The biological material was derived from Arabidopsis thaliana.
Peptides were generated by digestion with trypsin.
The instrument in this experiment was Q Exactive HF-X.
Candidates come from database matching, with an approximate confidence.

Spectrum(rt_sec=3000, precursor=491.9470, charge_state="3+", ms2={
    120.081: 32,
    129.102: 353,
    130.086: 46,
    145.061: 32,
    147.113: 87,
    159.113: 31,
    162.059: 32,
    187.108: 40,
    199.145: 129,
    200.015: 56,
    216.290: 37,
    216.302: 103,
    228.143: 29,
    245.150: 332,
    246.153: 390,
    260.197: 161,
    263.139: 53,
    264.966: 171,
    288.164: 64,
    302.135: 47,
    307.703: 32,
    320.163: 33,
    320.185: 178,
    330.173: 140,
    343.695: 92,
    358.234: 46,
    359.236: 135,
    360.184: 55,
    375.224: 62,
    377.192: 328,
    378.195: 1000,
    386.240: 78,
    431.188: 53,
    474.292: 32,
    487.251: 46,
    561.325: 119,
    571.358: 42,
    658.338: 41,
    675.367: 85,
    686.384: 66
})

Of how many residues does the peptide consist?
Peptide length = 14 residues.

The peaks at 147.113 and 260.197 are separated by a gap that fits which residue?
Observed 113.084, residue mass 113.084, matched to leucine or isoleucine (L/I).

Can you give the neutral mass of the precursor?
Applying (m/z − 1.00728) × 3 yields 1472.819 Da.

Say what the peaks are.
129.102 → y1-H2O
130.086 → y1-NH3
147.113 → y1
260.197 → y2
343.695 → b7^2
375.224 → y3
474.292 → y4
561.325 → y5
571.358 → b6
658.338 → y6-NH3
675.367 → y6
686.384 → b7

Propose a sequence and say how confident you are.
1) AKKSVGDLNSVDLK - 99%

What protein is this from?
Phosphoglycerate kinase 2, chloroplastic (At1g56190, P50318), residues 75 to 88; it is shared, with other genes numbering 1.